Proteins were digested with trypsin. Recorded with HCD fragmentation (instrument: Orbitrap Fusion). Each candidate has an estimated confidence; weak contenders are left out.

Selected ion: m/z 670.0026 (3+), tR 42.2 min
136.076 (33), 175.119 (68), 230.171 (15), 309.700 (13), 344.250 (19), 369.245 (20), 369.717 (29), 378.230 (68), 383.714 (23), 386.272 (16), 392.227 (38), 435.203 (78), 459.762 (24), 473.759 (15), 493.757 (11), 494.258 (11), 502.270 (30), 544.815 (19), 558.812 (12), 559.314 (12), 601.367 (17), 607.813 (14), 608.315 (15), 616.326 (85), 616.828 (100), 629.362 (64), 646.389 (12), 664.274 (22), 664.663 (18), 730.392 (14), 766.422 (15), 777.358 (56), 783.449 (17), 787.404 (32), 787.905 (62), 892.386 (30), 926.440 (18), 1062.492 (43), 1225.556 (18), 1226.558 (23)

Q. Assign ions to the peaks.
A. {"y1 +R": 175.119, "y3 +ME": 435.203, "y5 +ND": 664.274, "y6 +I": 777.358, "y7 +D": 892.386, "y9 +GL": 1062.492, "y10 +Y": 1225.556, "b1 +[+229.1629]-R": 386.272, "b3 +PY": 646.389, "b4 +H": 783.449, "b4 2+": 392.227, "b5 2+ +Y": 473.759, "b6 2+ +G": 502.270, "b7 2+ +L": 558.812, "b8 2+ +D": 616.326, "b11 2+ +IND": 787.404, "b3-NH3": 629.362, "b4-NH3": 766.422, "b4-NH3 2+": 383.714, "b6-NH3 2+": 493.757, "b8-NH3 2+": 607.813, "imm(Y)": 136.076, "whole tag": 230.171, "b6-NH3 2+ 13C": 494.258, "b7 2+ 13C": 559.314, "b8-NH3 2+ 13C": 608.315, "b8 2+ 13C": 616.828, "y10 13C": 1226.558}

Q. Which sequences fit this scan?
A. [+229.1629]-RPYHYGLDINDMER - confident

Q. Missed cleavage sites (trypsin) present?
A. Zero missed sites.